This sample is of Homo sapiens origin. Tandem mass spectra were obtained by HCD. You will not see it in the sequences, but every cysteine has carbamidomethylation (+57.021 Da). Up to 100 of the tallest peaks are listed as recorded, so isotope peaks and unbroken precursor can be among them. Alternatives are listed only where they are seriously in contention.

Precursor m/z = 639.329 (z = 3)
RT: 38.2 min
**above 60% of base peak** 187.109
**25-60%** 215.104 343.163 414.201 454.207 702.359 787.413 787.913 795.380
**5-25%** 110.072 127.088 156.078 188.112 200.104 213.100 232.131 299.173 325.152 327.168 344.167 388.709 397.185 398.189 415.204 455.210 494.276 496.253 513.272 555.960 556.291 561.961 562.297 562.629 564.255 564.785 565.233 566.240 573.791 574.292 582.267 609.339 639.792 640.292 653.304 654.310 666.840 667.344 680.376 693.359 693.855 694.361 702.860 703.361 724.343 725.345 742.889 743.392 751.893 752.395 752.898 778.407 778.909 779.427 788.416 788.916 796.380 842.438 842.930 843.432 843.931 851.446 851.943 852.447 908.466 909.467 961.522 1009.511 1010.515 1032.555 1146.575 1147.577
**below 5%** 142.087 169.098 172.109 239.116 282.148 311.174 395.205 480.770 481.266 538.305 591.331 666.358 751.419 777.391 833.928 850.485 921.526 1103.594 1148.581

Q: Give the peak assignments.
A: 156.078 [y_1], 213.100 [y_2], 397.185 [y_4], 454.207 [y_5], 582.267 [y_6], 653.304 [y_7], 724.343 [y_8], 795.380 [y_9], 908.466 [y_10], 1009.511 [y_11], 1146.575 [y_12], 573.791 [y_12 2+], 666.840 [y_14 2+], 702.359 [y_15 2+], 751.893 [y_16 2+], 787.413 [y_17 2+], 851.446 [y_18 2+], 215.104 [b_2], 343.163 [b_3], 414.201 [b_4], 513.272 [b_5], 564.255 [y_6-H2O], 564.785 [y_12-H2O 2+], 693.359 [y_15-H2O 2+], 742.889 [y_16-H2O 2+], 778.407 [y_17-H2O 2+], 842.438 [y_18-H2O 2+], 842.930 [y_18-NH3 2+], 325.152 [b_3-H2O], 752.395 [b_8-H2O], 496.253 [b_10-NH3 2+], 1103.594 [b_11-H2O], 187.109 [a_2], 172.109 [internal QA-CO], 200.104 [internal QA], 239.116 [internal HT], 299.173 [internal VQA], 395.205 [internal ASVH], 110.072 [imm H], 188.112 [a_2 iso1], 344.167 [b_3 iso1], 398.189 [y_4 iso1], 415.204 [b_4 iso1], 455.210 [y_5 iso1], 574.292 [y_12 2+ iso1], 654.310 [y_7 iso1], 667.344 [y_14 2+ iso1], 693.855 [y_15-H2O 2+ iso1], 694.361 [y_15-H2O 2+ iso2], 702.860 [y_15 2+ iso1], 703.361 [y_15 2+ iso2], 725.345 [y_8 iso1], 743.392 [y_16-H2O 2+ iso1], 778.909 [y_17-H2O 2+ iso1], 787.913 [y_17 2+ iso1], 788.416 [y_17 2+ iso2], 788.916 [y_17 2+ iso3], 796.380 [y_9 iso1], 843.432 [y_18-NH3 2+ iso1], 843.931 [y_18-NH3 2+ iso2], 851.943 [y_18 2+ iso1], 852.447 [y_18 2+ iso2], 909.467 [y_10 iso1], 1010.515 [y_11 iso1], 1147.577 [y_12 iso1], 1148.581 [y_12 iso2]

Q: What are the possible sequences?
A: DVQAVASVHTLAAAQGPSGH (99%)

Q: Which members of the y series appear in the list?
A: y1, y2, y4, y5, y6, y7, y8, y9, y10, y11, y12, y14, y15, y16, y17 and y18.